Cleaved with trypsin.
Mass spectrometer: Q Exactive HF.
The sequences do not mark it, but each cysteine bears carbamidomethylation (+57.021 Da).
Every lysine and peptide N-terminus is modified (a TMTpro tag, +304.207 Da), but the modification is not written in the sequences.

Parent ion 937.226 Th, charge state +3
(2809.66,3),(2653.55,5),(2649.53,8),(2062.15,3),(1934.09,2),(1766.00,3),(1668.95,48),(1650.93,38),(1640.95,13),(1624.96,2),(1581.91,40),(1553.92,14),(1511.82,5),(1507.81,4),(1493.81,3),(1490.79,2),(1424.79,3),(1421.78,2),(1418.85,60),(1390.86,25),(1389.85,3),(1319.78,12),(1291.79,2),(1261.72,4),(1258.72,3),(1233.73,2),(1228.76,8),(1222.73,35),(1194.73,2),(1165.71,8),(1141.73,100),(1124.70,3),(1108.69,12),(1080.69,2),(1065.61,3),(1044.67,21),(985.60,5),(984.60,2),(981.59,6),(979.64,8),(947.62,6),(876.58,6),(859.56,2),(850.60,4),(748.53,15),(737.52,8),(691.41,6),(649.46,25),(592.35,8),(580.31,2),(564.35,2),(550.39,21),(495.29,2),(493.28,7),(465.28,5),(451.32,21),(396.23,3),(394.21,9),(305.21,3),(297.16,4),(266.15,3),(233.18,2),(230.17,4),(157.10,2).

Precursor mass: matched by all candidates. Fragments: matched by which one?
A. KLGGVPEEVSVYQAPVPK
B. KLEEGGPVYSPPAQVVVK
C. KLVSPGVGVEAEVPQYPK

Option B.

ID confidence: 0.99
Assigned peaks: 266.15 (int. PPA), 297.16 (int. PAQ), 305.21 (intact tag), 394.21 (int. PPAQ), 396.23 (int. PAQV), 451.32 (y1), 493.28 (int. PPAQV), 495.29 (int. PAQVV), 550.39 (y2), 592.35 (int. PPAQVV), 649.46 (y3), 737.52 (b1), 748.53 (y4), 850.60 (b2), 859.56 (y5-NH3), 876.58 (y5), 947.62 (y6), 979.64 (b3), 1044.67 (y7), 1080.69 (a4), 1108.69 (b4), 1124.70 (y8-NH3), 1141.73 (y8), 1165.71 (b5), 1194.73 (a6), 1222.73 (b6), 1228.76 (y9), 1291.79 (a7), 1319.78 (b7), 1390.86 (a8), 1418.85 (b8), 1553.92 (a9), 1581.91 (b9), 1640.95 (a10), 1650.93 (b10-H2O), 1668.95 (b10), 1766.00 (b11), 1934.09 (b13), 2062.15 (b14), 2809.66 (prec)